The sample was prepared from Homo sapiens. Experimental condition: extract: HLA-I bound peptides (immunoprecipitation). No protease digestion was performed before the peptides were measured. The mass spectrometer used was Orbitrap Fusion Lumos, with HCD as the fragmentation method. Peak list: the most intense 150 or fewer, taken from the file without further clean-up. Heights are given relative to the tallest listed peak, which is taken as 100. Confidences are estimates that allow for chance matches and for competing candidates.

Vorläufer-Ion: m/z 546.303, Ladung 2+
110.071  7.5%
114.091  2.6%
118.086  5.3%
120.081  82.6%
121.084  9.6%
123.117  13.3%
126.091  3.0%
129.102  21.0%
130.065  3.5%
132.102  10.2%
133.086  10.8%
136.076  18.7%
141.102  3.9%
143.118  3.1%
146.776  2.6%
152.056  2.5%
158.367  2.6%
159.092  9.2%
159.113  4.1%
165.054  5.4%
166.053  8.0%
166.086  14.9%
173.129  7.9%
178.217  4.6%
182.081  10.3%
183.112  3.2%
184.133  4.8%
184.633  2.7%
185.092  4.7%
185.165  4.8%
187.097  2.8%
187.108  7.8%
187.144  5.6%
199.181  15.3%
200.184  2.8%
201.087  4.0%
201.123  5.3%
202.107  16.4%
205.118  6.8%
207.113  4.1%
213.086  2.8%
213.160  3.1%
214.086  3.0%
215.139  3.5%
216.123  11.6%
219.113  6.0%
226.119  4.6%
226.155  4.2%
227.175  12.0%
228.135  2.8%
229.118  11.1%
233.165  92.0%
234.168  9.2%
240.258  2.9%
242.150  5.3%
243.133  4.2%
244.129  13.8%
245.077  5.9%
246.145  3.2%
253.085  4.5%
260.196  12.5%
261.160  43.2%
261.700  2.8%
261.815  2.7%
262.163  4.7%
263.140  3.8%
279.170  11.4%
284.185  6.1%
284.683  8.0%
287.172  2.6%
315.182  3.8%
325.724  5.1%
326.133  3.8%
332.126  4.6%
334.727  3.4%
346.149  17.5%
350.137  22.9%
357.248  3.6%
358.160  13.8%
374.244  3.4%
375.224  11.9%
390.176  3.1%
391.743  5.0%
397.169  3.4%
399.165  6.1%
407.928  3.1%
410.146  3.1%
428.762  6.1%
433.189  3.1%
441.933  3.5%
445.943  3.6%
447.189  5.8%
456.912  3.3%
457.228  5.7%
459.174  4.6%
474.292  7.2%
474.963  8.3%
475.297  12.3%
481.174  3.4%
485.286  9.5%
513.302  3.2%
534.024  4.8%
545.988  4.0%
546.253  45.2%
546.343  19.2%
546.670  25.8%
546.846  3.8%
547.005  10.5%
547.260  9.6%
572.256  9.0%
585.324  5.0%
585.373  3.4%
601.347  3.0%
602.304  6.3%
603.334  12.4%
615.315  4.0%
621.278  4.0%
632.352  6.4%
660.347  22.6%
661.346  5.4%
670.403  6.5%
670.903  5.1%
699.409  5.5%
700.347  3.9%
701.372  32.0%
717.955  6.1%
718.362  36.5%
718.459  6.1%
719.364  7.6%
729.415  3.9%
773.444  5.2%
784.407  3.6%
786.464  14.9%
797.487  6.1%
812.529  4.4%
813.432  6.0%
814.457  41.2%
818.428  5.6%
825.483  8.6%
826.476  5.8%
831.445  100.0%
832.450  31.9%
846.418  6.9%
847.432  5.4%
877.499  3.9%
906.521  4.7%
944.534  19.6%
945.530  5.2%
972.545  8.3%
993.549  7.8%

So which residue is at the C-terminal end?
Leucine or isoleucine, L/I.

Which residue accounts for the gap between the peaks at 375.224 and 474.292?
Difference 99.068, in line with valine (V) (residue mass 99.068).

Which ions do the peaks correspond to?
y(7) (831.445), a(2) (233.165), imm(F) (120.081), b(2) (261.160), y(6) (718.362), y(7) 13C (832.450), y(8) (944.534), internal-LDE (358.160), y(2) (260.196), y(5) (603.334), y(3) (375.224), y(1) (132.102), imm(F) 13C (121.084), a(2) 13C (234.168), y(6) 13C (719.364), y(4) (474.292), y(7)-H2O (813.432), internal-LDEV (457.228), y(8) 13C (945.530), y(5)-H2O (585.324), b(2) 13C (262.163), internal-DEVD (459.174), y(6)-H2O (700.347), b(3) (374.244), y(1)-H2O (114.091)

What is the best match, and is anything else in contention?
FLLDEVDKL
P(correct): 99%

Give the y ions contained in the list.
y1, y2, y3, y4, y5, y6, y7 and y8.

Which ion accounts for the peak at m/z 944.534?
m/z 944.534 is labelled y(8), which refers to the last 8 residues (LLDEVDKL), charge 1+.